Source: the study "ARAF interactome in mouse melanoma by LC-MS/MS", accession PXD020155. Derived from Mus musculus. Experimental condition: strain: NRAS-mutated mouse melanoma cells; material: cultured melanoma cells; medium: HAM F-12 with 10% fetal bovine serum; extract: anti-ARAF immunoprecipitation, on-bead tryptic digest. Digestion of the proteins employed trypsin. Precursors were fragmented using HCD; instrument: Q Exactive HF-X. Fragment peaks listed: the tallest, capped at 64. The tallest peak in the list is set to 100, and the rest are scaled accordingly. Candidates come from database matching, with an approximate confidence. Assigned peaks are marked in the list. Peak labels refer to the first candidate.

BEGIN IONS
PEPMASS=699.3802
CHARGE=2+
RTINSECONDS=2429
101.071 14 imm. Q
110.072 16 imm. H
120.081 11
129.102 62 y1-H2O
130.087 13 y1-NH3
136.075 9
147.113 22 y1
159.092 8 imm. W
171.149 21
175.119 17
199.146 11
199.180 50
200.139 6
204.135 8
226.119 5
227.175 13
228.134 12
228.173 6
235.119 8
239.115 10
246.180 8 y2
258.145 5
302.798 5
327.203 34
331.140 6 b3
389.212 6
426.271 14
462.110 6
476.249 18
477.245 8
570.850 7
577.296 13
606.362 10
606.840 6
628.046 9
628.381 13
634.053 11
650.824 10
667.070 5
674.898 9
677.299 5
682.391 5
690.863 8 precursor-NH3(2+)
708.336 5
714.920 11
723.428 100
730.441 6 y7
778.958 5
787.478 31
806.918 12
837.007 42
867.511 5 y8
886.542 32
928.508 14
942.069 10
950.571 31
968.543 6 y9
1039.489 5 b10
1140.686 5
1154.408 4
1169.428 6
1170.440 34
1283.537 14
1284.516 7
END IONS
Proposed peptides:
1. WGSVTHQSVGLVK (90%)
Elemental formula: C63H100N18O18; Precursor mass error: -0.3 ppm; Share of listed intensity explained: 19%; Backbone bonds with an ion: 7 of 12; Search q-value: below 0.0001; Measured neutral mass: 1396.746 Da